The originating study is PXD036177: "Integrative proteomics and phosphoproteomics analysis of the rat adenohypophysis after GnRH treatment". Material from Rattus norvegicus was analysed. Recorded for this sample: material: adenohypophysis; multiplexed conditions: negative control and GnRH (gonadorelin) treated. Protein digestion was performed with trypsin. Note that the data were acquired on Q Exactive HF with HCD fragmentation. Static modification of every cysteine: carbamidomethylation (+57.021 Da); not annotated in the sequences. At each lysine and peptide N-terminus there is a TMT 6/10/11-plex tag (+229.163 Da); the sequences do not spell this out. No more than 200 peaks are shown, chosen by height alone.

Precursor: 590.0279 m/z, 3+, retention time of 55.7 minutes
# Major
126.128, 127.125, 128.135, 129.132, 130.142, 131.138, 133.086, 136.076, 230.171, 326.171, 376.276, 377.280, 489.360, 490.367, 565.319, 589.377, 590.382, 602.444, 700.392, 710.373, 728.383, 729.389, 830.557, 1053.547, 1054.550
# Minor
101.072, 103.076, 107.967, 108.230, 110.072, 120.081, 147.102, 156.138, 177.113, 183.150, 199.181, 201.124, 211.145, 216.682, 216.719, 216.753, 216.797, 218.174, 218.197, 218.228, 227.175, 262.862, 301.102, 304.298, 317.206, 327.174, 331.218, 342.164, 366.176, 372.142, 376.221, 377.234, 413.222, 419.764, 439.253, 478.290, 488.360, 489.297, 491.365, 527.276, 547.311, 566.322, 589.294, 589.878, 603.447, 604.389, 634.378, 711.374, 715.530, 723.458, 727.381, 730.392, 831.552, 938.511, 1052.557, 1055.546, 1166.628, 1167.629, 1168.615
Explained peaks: 376.28 is y1; 489.36 is y2; 602.44 is y3; 715.53 is y4; 830.56 is y5; 331.22 is b1; 478.29 is b2; 565.32 is b3; 728.38 is b4; 938.51 is b6; 1053.55 is b7; 1166.63 is b8; 547.31 is b3-H2O; 710.37 is b4-H2O; 700.39 is a4; 183.15 is int(PL-CO); 199.18 is int(LL-CO); 211.15 is int(PL); 227.18 is int(LL); 326.17 is int(PLD); 439.25 is int(PLDL); 120.08 is imm(F); 136.08 is imm(Y); 230.17 is cleaved tag; 126.13 is tag reporter; 127.13 is tag reporter; 128.14 is tag reporter; 129.13 is tag reporter; 130.14 is tag reporter; 131.14 is tag reporter; 327.17 is int(PLD) isotope; 377.28 is y1 isotope; 490.37 is y2 isotope; 566.32 is b3 isotope; 603.45 is y3 isotope; 711.37 is b4-H2O isotope; 729.39 is b4 isotope; 730.39 is b4 2nd isotope; 1054.55 is b7 isotope; 1055.55 is b7 2nd isotope; 1167.63 is b8 isotope
Plausible peptides:
1. TFSYPLDLLLK, probability 99%
Precursor error: +1.7 ppm | Backbone bonds with an ion: 9 of 10 | Measured neutral mass: 1767.062 Da | Order taken from the database: P5-L6